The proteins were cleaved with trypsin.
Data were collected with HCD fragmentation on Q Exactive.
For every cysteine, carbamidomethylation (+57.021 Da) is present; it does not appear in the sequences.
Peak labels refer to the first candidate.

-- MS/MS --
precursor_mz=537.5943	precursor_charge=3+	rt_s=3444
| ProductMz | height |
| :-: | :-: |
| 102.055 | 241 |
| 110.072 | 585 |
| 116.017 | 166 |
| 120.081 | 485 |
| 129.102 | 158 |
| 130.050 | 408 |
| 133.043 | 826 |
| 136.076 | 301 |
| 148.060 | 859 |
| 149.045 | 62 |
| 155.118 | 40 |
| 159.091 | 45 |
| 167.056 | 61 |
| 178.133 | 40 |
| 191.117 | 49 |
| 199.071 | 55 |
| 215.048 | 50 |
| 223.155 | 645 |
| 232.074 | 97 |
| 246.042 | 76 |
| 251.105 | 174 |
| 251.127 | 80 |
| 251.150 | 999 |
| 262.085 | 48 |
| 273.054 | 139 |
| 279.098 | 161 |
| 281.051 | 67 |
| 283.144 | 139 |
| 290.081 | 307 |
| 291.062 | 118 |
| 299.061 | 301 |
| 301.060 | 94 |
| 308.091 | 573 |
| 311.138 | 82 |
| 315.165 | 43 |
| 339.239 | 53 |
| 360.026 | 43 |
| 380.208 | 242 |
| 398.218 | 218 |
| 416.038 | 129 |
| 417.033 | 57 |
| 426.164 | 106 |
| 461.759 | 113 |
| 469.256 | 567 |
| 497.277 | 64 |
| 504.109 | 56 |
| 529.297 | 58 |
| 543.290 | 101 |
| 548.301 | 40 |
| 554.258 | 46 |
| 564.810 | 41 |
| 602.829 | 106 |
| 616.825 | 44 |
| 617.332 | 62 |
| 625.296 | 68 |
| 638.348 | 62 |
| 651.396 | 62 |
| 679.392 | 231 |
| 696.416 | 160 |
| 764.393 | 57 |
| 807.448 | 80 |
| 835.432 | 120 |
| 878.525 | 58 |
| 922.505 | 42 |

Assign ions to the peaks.
148.06 y1 +E
308.09 y2 +C
251.15 b2 +HL
398.22 b3 +F
469.26 b4 +A
679.39 b6 +PL
922.51 b8 +KD
461.76 b8++
543.29 b9++ +Y
616.83 b10++ +F
130.05 y1-H2O
290.08 y2-H2O
380.21 b3-H2O
548.30 b5-H2O
223.16 a2
651.40 a6
232.07 int. AC
279.10 int. DY
283.14 int. YF-CO
311.14 int. YF
339.24 int. PLK
426.16 int. DYF
554.26 int. KDYF
617.33 int. PLKDY
764.39 int. PLKDYF
102.06 imm. E
110.07 imm. H
120.08 imm. F
133.04 imm. C(cam)
136.08 imm. Y

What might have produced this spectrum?
HLFAPLKDYFACE
Estimated confidence: very high